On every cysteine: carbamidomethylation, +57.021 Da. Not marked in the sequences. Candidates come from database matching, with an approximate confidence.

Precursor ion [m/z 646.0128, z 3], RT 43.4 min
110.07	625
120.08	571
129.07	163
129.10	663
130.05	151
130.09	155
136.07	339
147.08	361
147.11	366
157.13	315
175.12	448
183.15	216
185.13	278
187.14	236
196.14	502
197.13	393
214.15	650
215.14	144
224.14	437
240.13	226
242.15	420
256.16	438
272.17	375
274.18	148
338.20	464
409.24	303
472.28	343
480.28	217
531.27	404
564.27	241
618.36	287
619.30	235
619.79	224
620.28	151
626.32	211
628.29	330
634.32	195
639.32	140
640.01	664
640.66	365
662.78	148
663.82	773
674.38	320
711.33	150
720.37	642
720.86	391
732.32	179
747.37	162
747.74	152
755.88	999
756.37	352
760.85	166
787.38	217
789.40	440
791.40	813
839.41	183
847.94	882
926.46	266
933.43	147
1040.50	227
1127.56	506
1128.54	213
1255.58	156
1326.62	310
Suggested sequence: QLLAALAQSNHDTTPTVR
Match confidence: confident
PTMs: none
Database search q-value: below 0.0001
Source protein: Pannexin-2 (Panx2, Q6IMP4)
Residues whose order the peaks leave open: Q1-L2, P15-T16
Fragment matches:
m/z 175.12: y_1
m/z 274.18: y_2
m/z 472.28: y_4
m/z 674.38: y_6
m/z 789.40: y_7
m/z 926.46: y_8
m/z 1040.50: y_9
m/z 1127.56: y_10
m/z 564.27: y_10^2+
m/z 1255.58: y_11
m/z 628.29: y_11^2+
m/z 1326.62: y_12
m/z 663.82: y_12^2+
m/z 720.37: y_13^2+
m/z 755.88: y_14^2+
m/z 791.40: y_15^2+
m/z 847.94: y_16^2+
m/z 242.15: b_2
m/z 619.30: y_11-18^2+
m/z 619.79: y_11-17^2+
m/z 747.37: y_14-17^2+
m/z 839.41: y_16-17^2+
m/z 224.14: b_2-18
m/z 338.20: b_3-17
m/z 409.24: b_4-17
m/z 480.28: b_5-17
m/z 214.15: a_2
m/z 640.01: p-18^3+
m/z 157.13: LA-28 internal
m/z 185.13: LA internal
m/z 256.16: LAA internal
m/z 110.07: H immonium

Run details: The study's record names Homo sapiens and Mus musculus. The sample: strain: C57BL/6; material: cerebellum; genotype: Sacs knockout; extract: whole tissue lysate (8 M urea); method: Orbitrap Exploris 480. The peptides come from proteins digested with trypsin. MS2 fragmentation method: HCD.